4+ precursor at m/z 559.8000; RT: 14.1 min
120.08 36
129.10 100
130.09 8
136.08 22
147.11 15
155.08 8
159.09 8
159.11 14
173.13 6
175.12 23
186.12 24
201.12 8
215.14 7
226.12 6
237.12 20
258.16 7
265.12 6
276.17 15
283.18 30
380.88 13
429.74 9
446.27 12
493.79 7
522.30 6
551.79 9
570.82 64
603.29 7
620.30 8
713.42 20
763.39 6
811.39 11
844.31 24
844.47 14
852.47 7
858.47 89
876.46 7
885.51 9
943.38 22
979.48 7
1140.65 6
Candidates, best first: {"FKM(+15.99)PSFGVSVPGKPTVDASLR": 0.90}
Mods: oxidation on M3; Explained intensity: 53%; Bond coverage: 8 of 20; Precursor neutral mass: 2235.171 Da; Order taken from the database: F1-K2, M3-G7, V8-V10, P14-D17, A18-L20
Peak annotations:
mz,ion
175.12,y1
446.27,y4
858.47,y8
429.74,y8(2+)
493.79,y9(2+)
522.30,y10(2+)
1140.65,y11
570.82,y11(2+)
380.88,y11(3+)
276.17,b2
811.39,b7
258.16,b2-H2O
979.48,b9-H2O
155.08,int PG
173.13,int TV-CO
186.12,int GK
201.12,int TV
283.18,int PGK
120.08,Imm-F

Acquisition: The sample: strain: H9c2. Protease: trypsin. Tandem mass spectra were obtained by HCD.